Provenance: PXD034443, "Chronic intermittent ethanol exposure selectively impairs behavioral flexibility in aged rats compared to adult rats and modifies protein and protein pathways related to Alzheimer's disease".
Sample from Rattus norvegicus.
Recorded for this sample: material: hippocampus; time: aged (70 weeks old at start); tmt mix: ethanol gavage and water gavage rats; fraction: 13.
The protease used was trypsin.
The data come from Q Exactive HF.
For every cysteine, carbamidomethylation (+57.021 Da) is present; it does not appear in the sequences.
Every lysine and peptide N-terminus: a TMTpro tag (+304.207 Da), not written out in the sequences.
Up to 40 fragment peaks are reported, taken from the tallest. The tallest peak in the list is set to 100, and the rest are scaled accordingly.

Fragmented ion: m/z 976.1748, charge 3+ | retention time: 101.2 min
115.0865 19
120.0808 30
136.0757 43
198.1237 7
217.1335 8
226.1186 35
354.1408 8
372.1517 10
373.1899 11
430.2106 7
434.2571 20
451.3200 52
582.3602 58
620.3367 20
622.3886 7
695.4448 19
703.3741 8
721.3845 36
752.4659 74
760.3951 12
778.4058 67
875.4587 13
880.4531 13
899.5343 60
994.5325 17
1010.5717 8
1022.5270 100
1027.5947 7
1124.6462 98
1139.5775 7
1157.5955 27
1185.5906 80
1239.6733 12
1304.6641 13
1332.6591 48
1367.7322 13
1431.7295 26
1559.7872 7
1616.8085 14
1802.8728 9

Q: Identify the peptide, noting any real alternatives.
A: EWTGPFYFVQGADPQFGLMK (confident)

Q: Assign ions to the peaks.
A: 120.0808 imm(F) | 136.0757 imm(Y) | 198.1237 int. PQ-CO | 226.1186 int. PQ | 372.1517 int. QGAD | 373.1899 int. PQF | 430.2106 int. PQFG | 434.2571 b1 | 451.3200 y1 | 582.3602 y2 | 620.3367 b2 | 695.4448 y3 | 703.3741 b3-H2O | 721.3845 b3 | 752.4659 y4 | 760.3951 b4-H2O | 778.4058 b4 | 875.4587 b5 | 899.5343 y5 | 994.5325 a6 | 1010.5717 y6-NH3 | 1022.5270 b6 | 1027.5947 y6 | 1124.6462 y7 | 1157.5955 a7 | 1185.5906 b7 | 1239.6733 y8 | 1304.6641 a8 | 1332.6591 b8 | 1367.7322 y10 | 1431.7295 b9 | 1559.7872 b10 | 1616.8085 b11 | 1802.8728 b13

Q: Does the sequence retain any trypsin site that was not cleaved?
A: Zero missed sites.